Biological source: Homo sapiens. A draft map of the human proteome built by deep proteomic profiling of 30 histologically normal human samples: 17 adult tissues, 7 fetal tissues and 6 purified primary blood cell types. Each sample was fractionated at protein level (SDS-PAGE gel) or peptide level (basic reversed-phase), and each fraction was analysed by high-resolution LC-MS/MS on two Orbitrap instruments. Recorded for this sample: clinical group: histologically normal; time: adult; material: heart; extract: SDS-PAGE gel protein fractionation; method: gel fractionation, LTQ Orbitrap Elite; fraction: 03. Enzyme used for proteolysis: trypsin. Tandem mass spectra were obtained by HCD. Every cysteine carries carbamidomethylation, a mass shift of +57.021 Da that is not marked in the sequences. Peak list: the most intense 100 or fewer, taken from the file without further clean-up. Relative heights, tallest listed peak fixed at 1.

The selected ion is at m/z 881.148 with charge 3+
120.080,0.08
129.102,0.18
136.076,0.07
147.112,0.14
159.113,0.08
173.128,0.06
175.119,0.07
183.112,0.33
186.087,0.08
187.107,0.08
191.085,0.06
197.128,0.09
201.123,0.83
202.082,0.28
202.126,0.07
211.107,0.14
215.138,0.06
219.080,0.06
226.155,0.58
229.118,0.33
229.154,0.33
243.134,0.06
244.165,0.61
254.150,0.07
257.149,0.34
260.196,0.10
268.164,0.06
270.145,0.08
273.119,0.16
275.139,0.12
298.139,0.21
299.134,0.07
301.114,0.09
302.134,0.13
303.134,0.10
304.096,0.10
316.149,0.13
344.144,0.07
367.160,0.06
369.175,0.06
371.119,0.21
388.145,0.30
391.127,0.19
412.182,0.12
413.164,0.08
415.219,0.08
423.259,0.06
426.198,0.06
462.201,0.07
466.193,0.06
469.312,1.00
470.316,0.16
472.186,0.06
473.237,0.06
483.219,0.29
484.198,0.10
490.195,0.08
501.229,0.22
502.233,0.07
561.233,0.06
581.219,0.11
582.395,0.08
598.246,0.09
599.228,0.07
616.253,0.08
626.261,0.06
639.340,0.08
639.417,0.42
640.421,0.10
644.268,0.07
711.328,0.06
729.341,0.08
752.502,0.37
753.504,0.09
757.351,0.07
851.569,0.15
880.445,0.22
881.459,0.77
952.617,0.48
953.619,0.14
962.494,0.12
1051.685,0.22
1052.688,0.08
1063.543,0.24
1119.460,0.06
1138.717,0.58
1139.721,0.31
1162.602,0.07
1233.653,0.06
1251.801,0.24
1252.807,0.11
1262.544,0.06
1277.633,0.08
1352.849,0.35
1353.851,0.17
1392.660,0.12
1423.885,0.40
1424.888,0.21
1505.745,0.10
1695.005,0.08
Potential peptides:
* EVSNADISMGDVATLSVTVIGIPKPK, 90%
PTMs: none
Calculated mass: 2640.4044 Da
Protein match: Titin (TTN, Q8WZ42)
Organism: Homo sapiens
Neutral mass: 2640.422 Da
Residues whose order the peaks leave open: E1-V2, N4-A5, S8-M9, G10-D11, P23-K24
Labelled peaks: 129.10 is y1-H2O | 147.11 is y1 | 159.11 is internal VS-CO | 186.09 is internal NA | 187.11 is internal VS | 191.09 is internal SM-CO | 197.13 is internal TL-H2O | 201.12 is a2 | 202.08 is internal SN | 202.13 is a2+i | 211.11 is b2-H2O | 215.14 is internal TL | 219.08 is internal SM | 226.16 is y2-H2O | 229.12 is b2 | 244.17 is y2 | 268.16 is internal GIP | 273.12 is internal SNA | 298.14 is b3-H2O | 301.11 is internal NAD | 304.10 is internal MGD | 316.15 is b3 | 388.15 is internal SNAD | 391.13 is internal SMGD | 412.18 is b4-H2O | 413.16 is b4-NH3 | 469.31 is y4 | 470.32 is y4+i | 473.24 is a5 | 483.22 is b5-H2O | 484.20 is b5-NH3 | 501.23 is b5 | 502.23 is b5+i | 582.40 is y5 | 598.25 is b6-H2O | 599.23 is b6-NH3 | 616.25 is b6 | 639.42 is y6 | 640.42 is y6+i | 711.33 is b7-H2O | 729.34 is b7 | 752.50 is y7 | 753.50 is y7+i | 851.57 is y8 | 952.62 is y9 | 953.62 is y9+i | 1051.69 is y10 | 1052.69 is y10+i | 1119.46 is b11 | 1138.72 is y11 | 1139.72 is y11+i | 1251.80 is y12 | 1252.81 is y12+i | 1352.85 is y13 | 1353.85 is y13+i | 1423.89 is y14 | 1424.89 is y14+i | 1695.01 is y17